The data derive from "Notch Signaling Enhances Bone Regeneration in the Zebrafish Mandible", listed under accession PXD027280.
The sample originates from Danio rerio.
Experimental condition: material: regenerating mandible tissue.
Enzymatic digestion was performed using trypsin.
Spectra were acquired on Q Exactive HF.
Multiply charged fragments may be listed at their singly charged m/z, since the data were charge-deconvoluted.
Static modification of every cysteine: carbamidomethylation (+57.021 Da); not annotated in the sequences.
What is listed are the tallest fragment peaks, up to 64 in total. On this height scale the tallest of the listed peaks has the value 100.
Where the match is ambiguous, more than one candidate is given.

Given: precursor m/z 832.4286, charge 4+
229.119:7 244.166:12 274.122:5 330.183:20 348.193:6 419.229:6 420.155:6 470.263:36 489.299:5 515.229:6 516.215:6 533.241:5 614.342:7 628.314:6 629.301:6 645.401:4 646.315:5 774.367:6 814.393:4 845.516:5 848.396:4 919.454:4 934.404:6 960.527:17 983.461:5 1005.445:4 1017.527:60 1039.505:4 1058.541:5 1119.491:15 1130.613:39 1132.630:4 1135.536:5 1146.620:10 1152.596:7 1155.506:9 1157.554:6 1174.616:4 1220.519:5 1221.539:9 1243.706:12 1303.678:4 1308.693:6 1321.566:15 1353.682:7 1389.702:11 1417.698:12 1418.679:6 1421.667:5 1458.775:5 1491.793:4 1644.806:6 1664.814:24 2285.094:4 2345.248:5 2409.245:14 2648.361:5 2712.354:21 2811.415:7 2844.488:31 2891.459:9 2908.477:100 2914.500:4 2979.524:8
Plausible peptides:
- VTFAPVSTDGQAQRPLQLPVTHNAYAELM(+15.99)R, 60%
Neutral mass: 3325.685 Da
Fragment annotation:
  983.461 y8
  1417.698 y12
  2409.245 y21
  2712.354 y24
  2811.415 y25
  2908.477 y26
  2979.524 y27
  348.193 b3
  419.229 b4
  2345.248 y21-CH4SO
  2648.361 y24-CH4SO
  2844.488 y26-CH4SO
  2891.459 y26-NH3
  330.183 b3-H2O
  1157.554 b12-NH3